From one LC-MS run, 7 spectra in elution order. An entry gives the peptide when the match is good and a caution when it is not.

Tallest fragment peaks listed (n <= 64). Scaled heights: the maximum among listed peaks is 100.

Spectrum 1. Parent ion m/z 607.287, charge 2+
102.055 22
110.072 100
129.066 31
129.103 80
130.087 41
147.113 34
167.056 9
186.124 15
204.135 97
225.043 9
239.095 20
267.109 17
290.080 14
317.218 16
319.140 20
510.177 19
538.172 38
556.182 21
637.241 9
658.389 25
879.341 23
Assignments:
147.113 → y1
204.135 → y2
317.218 → y3
658.389 → y6
290.080 → b2
556.182 → b4
129.103 → y1-H2O
130.087 → y1-NH3
186.124 → y2-H2O
538.172 → b4-H2O
637.241 → b5-H2O
879.341 → b7-H2O
102.055 → a1
267.109 → int. EH
110.072 → immonium H
Candidate: EC(+57.02)EHVQNLGK - 0.99
Molecular formula: C49H80N16O18S
Matched intensity: 84%
Bond coverage: 5 of 9
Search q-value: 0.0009
From protein: Afamin (AFM, F7B3I5)
Taxon: Equus caballus
Order not fixed by the main ion series: E1-C2, E3-H4, V5-N7

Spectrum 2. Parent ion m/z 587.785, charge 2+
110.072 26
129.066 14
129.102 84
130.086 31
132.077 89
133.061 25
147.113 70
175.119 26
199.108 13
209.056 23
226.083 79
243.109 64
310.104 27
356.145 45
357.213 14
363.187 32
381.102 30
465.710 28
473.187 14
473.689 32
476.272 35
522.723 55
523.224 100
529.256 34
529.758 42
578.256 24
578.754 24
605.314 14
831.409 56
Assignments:
147.113 → y1
363.187 → y3
476.272 → y4
605.314 → y5
831.409 → y7
243.109 → b2
129.102 → y1-H2O
130.086 → y1-NH3
226.083 → b2-NH3
356.145 → int. PEE
Candidate: NQTPEELSEK - 0.99
Molecular formula: C48H79N13O21
Matched intensity: 44%
Bond coverage: 6 of 9
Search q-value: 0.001
From protein: Indoleamine 2,3-dioxygenase 1 (IDO1, F6WI76)
Taxon: Equus caballus
Order not fixed by the main ion series: N1-Q2, P4-E5, S8-E9

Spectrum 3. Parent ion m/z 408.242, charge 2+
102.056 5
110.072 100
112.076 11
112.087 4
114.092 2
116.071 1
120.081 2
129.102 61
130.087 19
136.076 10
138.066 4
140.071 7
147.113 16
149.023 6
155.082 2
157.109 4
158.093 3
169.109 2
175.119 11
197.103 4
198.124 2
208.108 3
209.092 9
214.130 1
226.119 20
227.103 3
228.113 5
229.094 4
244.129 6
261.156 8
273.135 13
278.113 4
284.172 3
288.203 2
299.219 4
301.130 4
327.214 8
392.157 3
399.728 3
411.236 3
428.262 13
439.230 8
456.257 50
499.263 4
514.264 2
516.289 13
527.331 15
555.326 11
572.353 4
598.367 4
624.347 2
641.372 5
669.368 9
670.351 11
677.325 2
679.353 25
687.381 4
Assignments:
147.113 → y1
261.156 → y2
214.130 → b2
327.214 → b3
456.257 → b4
555.326 → b5
669.368 → b6
129.102 → y1-H2O
130.087 → y1-NH3
244.129 → y2-NH3
197.103 → b2-NH3
439.230 → b4-NH3
299.219 → a3
428.262 → a4
527.331 → a5
641.372 → a6
399.728 → precursor-NH3++
102.056 → immonium E
112.087 → immonium R-NH3
Candidate: RGLEVNK - 0.98
Molecular formula: C34H62N12O11
Matched intensity: 44%
Bond coverage: 5 of 6
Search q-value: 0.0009
From protein: Coronin (CORO1A, A0A9L0R8Q7)
Taxon: Equus caballus
Order not fixed by the main ion series: R1-G2

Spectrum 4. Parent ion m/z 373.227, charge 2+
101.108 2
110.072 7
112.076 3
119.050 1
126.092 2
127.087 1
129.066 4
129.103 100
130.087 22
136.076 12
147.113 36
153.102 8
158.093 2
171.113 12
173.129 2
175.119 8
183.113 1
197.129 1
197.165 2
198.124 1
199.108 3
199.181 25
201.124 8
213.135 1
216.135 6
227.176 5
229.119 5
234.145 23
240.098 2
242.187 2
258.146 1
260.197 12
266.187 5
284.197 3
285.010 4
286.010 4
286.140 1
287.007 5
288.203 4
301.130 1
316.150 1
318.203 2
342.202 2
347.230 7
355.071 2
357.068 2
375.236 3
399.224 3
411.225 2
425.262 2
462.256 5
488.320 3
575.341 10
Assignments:
147.113 → y1
234.145 → y2
347.230 → y3
462.256 → y4
575.341 → y5
171.113 → b2
284.197 → b3
399.224 → b4
129.103 → y1-H2O
130.087 → y1-NH3
216.135 → y2-H2O
153.102 → b2-H2O
266.187 → b3-H2O
286.140 → int. GLD
316.150 → int. DLS
342.202 → int. LDL
101.108 → immonium K
Candidate: IGLDLSK - 0.30; or LGLDLSK - 0.30; or LGIDLSK - 0.30
I/L variants: identical fragment masses.

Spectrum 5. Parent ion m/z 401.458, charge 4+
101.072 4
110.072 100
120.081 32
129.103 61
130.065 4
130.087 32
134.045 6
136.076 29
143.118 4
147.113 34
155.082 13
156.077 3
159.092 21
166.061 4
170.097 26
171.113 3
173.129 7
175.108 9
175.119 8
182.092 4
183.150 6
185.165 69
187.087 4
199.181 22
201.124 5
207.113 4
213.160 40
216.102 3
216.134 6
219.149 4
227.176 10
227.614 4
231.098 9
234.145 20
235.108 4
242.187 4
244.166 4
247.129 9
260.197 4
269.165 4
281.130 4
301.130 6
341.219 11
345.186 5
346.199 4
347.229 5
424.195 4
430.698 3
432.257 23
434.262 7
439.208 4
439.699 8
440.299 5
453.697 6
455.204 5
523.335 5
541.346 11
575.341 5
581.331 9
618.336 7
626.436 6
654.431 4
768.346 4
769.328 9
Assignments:
147.113 → y1
234.145 → y2
347.229 → y3
434.262 → y4
581.331 → y5
129.103 → y1-H2O
130.087 → y1-NH3
216.134 → y2-H2O
182.092 → b2-H2O
768.346 → b7-H2O
769.328 → b7-NH3
453.697 → b8-NH3++
101.072 → a1
424.195 → int. HTAN
110.072 → immonium H
120.081 → immonium F
136.076 → immonium Y
Candidate: QAYHTANHVFSLSK - 0.90
Molecular formula: C72H107N21O21
Matched intensity: 46%
Bond coverage: 5 of 13
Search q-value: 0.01
From protein: Alpha-2-macroglobulin (A2M, F6QAD8)
Taxon: Equus caballus
Order not fixed by the main ion series: Q1-V9

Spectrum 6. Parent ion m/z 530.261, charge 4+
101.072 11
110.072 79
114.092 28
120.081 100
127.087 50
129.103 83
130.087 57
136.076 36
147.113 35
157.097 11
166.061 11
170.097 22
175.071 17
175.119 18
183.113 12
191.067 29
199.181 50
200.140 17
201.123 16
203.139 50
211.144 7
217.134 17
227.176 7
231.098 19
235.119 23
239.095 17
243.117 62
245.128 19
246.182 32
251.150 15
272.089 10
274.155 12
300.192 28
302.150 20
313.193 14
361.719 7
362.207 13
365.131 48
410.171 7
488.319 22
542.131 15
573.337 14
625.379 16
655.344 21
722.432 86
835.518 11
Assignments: none made
Candidate: none found

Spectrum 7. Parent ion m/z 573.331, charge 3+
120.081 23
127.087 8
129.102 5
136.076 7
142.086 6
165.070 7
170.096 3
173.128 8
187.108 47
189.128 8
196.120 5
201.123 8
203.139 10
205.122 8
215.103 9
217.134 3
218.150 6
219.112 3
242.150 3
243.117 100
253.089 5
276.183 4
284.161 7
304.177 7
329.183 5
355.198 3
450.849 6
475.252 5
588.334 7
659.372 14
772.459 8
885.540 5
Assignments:
218.150 → y2
475.252 → y4
588.334 → y5
659.372 → y6
772.459 → y7
885.540 → y8
215.103 → b2
129.102 → y1-H2O
201.123 → y2-NH3
329.183 → y3-H2O
187.108 → a2
120.081 → immonium F
Candidate: DVSLTAFVLIALQEAK - 0.90
Molecular formula: C79H132N18O24
Matched intensity: 40%
Bond coverage: 7 of 15
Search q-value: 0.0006
From protein: Complement C3 (C3, A0A9L0RG95)
Taxon: Equus caballus
Order not fixed by the main ion series: D1-V2, S3-V8, Q13-E14, A15-K16

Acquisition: The analysed material came from Equus caballus. Synovial fluid from horses with varying osteoarthritis severity was analysed by label-free proteomics, both native and after ProteoMiner depletion. The study aims to find protein markers that stratify osteoarthritis severity. Synovial fluid treated with hyaluronidase and filtered; native or ProteoMiner-depleted; trypsin (plus Lys-C for depleted) digestion; nanoLC Q Exactive, 60, 90 or 120 min gradients. Sample conditions: material: synovial fluid; extract: ProteoMiner depleted. Protease: trypsin. Run on Q Exactive.